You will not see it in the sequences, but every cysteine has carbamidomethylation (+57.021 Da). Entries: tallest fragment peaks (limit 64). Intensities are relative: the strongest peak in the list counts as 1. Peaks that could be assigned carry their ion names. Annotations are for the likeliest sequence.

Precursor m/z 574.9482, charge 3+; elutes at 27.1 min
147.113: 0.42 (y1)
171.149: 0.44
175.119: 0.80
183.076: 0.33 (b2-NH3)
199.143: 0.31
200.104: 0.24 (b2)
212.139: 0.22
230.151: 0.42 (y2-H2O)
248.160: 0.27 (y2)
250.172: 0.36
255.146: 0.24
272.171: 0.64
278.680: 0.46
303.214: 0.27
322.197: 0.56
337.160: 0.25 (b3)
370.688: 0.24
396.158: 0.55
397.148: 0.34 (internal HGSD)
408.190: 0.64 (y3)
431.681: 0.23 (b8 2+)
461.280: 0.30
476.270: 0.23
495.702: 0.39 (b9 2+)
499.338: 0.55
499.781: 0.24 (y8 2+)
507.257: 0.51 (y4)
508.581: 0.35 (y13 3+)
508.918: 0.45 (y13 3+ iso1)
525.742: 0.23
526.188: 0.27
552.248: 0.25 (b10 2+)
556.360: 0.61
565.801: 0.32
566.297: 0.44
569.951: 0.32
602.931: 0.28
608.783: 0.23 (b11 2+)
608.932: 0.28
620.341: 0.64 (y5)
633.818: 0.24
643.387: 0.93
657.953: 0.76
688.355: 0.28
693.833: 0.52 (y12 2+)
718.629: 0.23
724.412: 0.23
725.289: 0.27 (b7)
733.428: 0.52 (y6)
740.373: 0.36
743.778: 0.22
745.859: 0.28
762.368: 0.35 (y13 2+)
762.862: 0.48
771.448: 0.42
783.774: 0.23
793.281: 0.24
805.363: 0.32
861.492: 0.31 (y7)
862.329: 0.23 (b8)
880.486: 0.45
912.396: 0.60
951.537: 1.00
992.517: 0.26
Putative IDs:
- AQHGSDEHQILVCTK: firm
Mods: only the fixed ones
Formula: C71H115N23O25S
Precursor error: +4.2 ppm
Cleavages seen: 10 of 14
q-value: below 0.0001
Protein match: CST complex subunit TEN1 (TEN1, A0A6J2FLN1)
Protein's organism: Zalophus californianus

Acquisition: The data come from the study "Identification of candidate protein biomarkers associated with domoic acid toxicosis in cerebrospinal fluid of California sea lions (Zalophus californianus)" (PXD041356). Derived from Zalophus californianus. The sample: material: cerebrospinal fluid; setting: stranded animals in rehabilitation, collected post-mortem. Protease for the digest: trypsin. Mass spectrometer used: Orbitrap Fusion Lumos.